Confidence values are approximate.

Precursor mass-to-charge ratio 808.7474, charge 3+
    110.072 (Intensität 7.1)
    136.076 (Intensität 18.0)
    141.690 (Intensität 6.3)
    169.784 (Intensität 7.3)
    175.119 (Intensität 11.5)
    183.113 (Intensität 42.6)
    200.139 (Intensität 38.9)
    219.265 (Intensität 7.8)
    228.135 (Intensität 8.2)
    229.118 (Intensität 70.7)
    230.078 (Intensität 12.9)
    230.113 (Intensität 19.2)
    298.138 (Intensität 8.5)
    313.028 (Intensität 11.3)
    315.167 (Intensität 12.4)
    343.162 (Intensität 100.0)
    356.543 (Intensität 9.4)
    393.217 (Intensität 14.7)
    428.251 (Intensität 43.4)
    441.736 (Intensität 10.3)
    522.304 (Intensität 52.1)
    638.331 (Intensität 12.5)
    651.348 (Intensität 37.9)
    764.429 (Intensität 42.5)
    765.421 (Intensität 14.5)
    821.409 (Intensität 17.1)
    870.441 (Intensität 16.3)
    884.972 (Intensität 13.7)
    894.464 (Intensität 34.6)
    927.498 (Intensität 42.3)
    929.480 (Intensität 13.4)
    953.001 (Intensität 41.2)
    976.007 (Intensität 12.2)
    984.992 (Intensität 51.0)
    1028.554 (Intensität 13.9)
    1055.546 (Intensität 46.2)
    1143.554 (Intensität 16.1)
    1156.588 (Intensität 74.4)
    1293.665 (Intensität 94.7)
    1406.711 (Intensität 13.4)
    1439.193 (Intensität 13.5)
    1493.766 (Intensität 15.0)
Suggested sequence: LDNITQVM[Oxidation]SLHTQYLESFLR (almost certain)
Chemical formula: C107H170N28O34S; Theoretical neutral mass: 2423.2155 Da; Organism: Homo sapiens
Annotated peaks:
110.072	immonium H
136.076	immonium Y
175.119	y1
200.139	internal NI-CO
228.135	internal NI
229.118	b2
230.078	internal DN
230.113	internal TQ
315.167	a3
343.162	b3
522.304	y4
638.331	y10-H2O²⁺
651.348	y5
764.429	y6
870.441	y14²⁺
927.498	y7
953.001	y16-CH4SO²⁺
976.007	y16-H2O²⁺
984.992	y16²⁺
1055.546	y8
1156.588	y9
1293.665	y10
1493.766	y12

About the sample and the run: Biological source: Homo sapiens. Digestion protease: trypsin. Fragmentation was carried out by HCD.